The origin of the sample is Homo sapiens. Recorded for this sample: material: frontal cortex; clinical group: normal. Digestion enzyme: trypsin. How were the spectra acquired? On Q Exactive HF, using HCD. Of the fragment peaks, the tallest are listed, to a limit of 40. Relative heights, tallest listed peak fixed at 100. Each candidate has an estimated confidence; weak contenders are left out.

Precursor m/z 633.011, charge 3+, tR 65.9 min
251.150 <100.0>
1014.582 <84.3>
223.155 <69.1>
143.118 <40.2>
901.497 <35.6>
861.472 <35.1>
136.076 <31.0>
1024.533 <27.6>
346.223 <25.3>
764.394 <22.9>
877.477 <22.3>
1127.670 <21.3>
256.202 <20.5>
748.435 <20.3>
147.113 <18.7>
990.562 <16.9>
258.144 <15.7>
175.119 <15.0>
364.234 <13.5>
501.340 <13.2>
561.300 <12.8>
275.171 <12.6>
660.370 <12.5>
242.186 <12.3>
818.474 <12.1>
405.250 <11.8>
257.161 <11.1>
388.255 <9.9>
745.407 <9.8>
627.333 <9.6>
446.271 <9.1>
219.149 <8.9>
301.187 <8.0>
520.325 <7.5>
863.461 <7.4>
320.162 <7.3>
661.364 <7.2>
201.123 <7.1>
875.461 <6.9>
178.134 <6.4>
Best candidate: [Carbamidomethyl]-ILQDIASGSHPFSQVLK (0.25) or ILQDIASGSH[Carbamidomethyl]PFSQVLK (0.10) or none of these (0.65)
Peak assignments under the best match:
m/z 147.113: y1
m/z 818.474: y7
m/z 242.186: y2-H2O
m/z 143.118: a1
m/z 256.202: a2
m/z 627.333: p-NH3^3